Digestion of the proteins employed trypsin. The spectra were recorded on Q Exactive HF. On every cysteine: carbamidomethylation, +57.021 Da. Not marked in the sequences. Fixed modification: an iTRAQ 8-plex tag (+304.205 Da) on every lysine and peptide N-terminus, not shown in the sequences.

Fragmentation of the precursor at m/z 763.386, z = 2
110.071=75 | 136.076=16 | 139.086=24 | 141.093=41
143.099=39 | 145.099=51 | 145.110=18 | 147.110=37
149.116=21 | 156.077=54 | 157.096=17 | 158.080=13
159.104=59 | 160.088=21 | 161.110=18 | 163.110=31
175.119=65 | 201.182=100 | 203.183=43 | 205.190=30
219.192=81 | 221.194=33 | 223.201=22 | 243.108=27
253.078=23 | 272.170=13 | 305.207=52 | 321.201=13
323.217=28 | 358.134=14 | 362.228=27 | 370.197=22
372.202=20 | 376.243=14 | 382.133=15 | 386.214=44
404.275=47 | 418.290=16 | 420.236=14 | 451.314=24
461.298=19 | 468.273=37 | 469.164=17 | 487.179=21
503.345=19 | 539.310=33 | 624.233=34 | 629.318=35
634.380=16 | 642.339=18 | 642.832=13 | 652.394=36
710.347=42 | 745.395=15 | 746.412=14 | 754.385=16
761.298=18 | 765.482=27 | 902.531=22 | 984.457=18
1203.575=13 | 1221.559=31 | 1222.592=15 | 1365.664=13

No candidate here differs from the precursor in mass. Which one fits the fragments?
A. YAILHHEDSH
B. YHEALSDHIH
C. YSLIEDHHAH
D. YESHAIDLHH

The peptide is YAILHHEDSH (A).

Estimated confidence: 99%
Peak labels: 156.077 (y1) | 243.108 (y2) | 358.134 (y3) | 487.179 (y4) | 624.233 (y5) | 761.298 (y6) | 468.273 (b1) | 539.310 (b2) | 652.394 (b3) | 765.482 (b4) | 902.531 (b5) | 642.339 (b8++) | 469.164 (y4-H2O) | 634.380 (b3-H2O) | 754.385 (precursor-H2O++) | 382.133 (int HED) | 110.071 (immonium H) | 136.076 (immonium Y)